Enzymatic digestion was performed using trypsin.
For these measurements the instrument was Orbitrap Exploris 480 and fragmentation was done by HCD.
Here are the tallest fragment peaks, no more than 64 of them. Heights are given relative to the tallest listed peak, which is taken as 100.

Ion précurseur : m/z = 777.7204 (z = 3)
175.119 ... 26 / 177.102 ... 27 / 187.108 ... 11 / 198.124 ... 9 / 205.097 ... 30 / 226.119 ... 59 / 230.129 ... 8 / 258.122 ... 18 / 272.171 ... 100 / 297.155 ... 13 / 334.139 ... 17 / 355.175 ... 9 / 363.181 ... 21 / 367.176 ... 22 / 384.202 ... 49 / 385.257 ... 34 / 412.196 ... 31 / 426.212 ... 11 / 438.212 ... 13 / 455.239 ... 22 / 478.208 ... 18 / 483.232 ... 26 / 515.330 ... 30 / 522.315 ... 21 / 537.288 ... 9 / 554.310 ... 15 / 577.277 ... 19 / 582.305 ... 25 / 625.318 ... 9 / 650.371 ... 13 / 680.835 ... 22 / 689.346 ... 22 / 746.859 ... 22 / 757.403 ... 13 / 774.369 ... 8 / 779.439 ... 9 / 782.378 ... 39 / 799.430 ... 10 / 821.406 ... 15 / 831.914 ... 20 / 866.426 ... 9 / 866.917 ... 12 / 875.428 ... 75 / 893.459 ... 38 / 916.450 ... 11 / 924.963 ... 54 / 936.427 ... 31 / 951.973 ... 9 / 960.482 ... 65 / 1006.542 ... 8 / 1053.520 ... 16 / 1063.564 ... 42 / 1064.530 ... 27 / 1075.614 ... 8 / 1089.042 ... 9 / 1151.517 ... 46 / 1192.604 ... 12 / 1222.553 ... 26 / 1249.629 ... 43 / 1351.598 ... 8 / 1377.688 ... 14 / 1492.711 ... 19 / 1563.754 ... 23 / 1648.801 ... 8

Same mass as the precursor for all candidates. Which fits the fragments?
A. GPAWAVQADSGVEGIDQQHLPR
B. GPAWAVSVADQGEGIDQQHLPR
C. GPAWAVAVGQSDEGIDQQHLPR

B, namely GPAWAVSVADQGEGIDQQHLPR.

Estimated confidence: high, 99%
Explained peaks: y1 = 175.119, internal VS = 187.108, a3 = 198.124, b3 = 226.119, internal AW-CO = 230.129, internal AW = 258.122, y2 = 272.171, internal PAW = 355.175, a4 = 384.202, y3 = 385.257, b4 = 412.196, internal PAWA = 426.212, a5 = 455.239, b5 = 483.232, y4 = 522.315, a6 = 554.310, b6 = 582.305, y11++ = 625.318, y5 = 650.371, y12-NH3++ = 680.835, y12++ = 689.346, y13++ = 746.859, y14++ = 782.378, y15++ = 831.914, y16-H2O++ = 866.426, y16-NH3++ = 866.917, y16++ = 875.428, y7 = 893.459, y17-NH3++ = 916.450, y17++ = 924.963, y18-NH3++ = 951.973, y18++ = 960.482, y8 = 1006.542, y19++ = 1053.520, y9 = 1063.564, y20++ = 1089.042, y10 = 1192.604, y11 = 1249.629, y12 = 1377.688, y13 = 1492.711, y14 = 1563.754